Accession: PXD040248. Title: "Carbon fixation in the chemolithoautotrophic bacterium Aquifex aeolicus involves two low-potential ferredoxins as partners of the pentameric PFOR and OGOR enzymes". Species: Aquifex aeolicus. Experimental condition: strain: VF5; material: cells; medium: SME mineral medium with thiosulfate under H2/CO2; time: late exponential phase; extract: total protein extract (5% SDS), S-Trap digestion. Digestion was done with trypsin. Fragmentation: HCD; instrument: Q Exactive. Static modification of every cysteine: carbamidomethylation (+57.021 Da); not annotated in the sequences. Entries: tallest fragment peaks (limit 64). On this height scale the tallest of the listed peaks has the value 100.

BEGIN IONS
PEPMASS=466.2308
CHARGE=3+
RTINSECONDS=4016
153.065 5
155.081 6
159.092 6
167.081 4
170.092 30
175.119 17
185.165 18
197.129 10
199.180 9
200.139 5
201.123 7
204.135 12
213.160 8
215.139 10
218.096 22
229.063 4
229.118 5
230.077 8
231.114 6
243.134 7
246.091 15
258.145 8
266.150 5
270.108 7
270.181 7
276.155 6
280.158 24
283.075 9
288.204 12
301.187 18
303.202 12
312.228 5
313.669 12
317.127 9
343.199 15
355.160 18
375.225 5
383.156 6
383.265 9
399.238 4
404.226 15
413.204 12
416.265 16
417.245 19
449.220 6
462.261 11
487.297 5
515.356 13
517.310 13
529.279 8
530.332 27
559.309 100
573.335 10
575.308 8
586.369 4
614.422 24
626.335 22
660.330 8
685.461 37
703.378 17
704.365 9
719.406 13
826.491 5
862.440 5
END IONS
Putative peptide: ATEPGDVTPPMPGK (0.90)
Modifications: none | Chemical formula: C60H97N15O21S | Monoisotopic mass: 1395.6704 Da | Precursor mass error: +0.1 ppm | Bonds covered: 4 of 13
Ion assignments:
y2 204.14
y3 301.19
y5 529.28
y6 626.34
y6^2+ 313.67
b2-H2O 155.08
Probably co-isolated: NMAVVIVGK (2+), giving b2 246.09, y3 303.20, b3 317.13, y5 515.36, y6 614.42, y7 685.46